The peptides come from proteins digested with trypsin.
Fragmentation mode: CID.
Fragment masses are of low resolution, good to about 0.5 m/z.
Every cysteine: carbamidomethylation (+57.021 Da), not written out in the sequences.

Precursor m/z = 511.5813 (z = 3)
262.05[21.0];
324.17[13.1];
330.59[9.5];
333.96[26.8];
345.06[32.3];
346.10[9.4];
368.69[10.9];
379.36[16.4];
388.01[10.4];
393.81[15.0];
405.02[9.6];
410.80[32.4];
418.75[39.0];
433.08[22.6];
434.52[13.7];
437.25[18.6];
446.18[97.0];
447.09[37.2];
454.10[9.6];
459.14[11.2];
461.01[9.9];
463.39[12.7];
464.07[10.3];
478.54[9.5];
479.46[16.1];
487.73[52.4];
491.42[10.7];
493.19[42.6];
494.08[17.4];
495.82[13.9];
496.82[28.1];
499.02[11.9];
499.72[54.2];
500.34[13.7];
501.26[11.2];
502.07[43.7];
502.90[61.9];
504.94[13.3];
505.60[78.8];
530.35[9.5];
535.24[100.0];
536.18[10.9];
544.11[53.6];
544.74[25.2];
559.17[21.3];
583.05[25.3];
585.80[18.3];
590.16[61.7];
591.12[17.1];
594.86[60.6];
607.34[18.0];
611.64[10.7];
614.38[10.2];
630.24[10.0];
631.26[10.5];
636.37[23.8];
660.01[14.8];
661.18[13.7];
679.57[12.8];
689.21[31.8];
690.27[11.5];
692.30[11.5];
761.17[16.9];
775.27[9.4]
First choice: RN[+0.9840]DQDQDTITGLR
Assignment confidence: 0.65
Next best: RNDQ[+0.9840]DQDTITGLR (0.25); RNDQDQ[+0.9840]DTITGLR (0.05)
Too few site-determining ions to place the modification firmly.
Peak assignments under the best match: 330.59 is y6++, 345.06 is y3, 388.01 is y7++, 437.25 is b7++, 446.18 is y4, 447.09 is y4 13C, 487.73 is b8++, 505.60 is prec-H2O+++, 544.11 is b9++, 559.17 is y5, 594.86 is b10++, 630.24 is b5, 631.26 is y11++, 689.21 is y12++, 775.27 is y7